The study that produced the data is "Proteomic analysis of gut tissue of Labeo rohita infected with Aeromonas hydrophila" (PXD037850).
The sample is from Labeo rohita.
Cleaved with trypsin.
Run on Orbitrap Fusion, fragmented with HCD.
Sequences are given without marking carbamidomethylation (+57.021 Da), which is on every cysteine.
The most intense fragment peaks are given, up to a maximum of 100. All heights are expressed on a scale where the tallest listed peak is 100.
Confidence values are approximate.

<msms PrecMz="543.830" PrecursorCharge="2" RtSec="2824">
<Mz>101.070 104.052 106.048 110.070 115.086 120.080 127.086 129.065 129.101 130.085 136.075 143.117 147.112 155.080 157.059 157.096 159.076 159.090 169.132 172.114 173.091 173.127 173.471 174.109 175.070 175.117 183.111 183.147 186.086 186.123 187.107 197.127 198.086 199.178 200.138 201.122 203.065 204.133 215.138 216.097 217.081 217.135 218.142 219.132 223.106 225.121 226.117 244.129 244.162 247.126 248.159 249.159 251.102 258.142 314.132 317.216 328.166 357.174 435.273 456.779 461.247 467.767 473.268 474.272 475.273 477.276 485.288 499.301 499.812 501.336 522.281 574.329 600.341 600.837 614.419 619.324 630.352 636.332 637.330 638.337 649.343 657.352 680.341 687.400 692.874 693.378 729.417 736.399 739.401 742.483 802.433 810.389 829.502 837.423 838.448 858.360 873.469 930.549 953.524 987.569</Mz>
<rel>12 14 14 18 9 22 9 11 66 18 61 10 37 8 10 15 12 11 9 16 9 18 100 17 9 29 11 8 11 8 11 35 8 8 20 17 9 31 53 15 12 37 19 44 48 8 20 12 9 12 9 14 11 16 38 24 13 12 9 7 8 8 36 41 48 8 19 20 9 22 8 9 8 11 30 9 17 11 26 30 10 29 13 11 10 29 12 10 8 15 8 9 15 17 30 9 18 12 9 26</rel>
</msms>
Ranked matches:
- VGTSQIALVAK | very strong
Chemical formula: C48H87N13O15; Cleavages seen: 9 of 10; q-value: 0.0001; Observed mass: 1085.645 Da
Fragment matches:
mz,ion
147.112,y1
317.216,y3
501.336,y5
614.419,y6
742.483,y7
829.502,y8
930.549,y9
987.569,y10
157.096,b2
258.142,b3
657.352,b7
130.085,y1-NH3
200.138,y2-H2O
201.122,y2-NH3
456.779,y9-H2O²⁺
485.288,y10-H2O²⁺
129.101,a2
101.070,Imm-Q